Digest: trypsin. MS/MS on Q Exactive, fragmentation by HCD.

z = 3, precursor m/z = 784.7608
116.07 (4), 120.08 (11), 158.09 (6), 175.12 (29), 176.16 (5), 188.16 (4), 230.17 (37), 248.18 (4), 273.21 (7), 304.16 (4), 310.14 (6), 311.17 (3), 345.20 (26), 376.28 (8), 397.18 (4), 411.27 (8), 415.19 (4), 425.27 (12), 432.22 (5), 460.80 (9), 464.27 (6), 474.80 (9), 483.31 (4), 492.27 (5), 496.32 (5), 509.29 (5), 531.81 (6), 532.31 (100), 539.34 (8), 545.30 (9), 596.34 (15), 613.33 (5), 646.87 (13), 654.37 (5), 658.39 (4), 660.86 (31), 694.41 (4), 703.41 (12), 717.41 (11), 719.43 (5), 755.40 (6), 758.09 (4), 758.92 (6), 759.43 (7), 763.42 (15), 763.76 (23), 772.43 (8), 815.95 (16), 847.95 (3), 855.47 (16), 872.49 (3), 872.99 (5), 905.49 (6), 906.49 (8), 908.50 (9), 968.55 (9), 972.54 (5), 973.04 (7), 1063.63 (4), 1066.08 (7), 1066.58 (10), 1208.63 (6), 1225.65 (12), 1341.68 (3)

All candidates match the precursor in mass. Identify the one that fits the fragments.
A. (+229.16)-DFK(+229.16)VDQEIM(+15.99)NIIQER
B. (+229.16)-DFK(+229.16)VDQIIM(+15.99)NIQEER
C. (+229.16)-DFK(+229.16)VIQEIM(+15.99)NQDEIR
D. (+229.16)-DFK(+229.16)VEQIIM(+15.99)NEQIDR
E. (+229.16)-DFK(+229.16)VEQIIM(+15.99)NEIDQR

(+229.16)-DFK(+229.16)VDQEIM(+15.99)NIIQER, labeled A. Matched fragment ions of the b and y series: 16 for A, 9 for B, 5 for C, 5 for D and 5 for E.

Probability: 99%
Assignments: {"120.08": "immonium F", "158.09": "y1-NH3", "175.12": "y1", "230.17": "tag ion", "304.16": "y2", "345.20": "b1", "415.19": "y3-NH3", "425.27": "b3²⁺", "432.22": "y3", "464.27": "a2", "474.80": "b4²⁺", "492.27": "b2", "532.31": "b5²⁺", "545.30": "y4", "596.34": "b6²⁺", "658.39": "y5", "660.86": "b7²⁺", "717.41": "b8²⁺", "719.43": "internal-FK(+229.16)VD", "755.40": "y6-NH3", "763.42": "p-CH4SO³⁺", "763.76": "p-CH4SO³⁺ iso1", "772.43": "y6", "847.95": "b10²⁺", "855.47": "y7-CH4SO", "968.55": "y8-CH4SO", "1063.63": "b5", "1225.65": "y10-CH4SO"}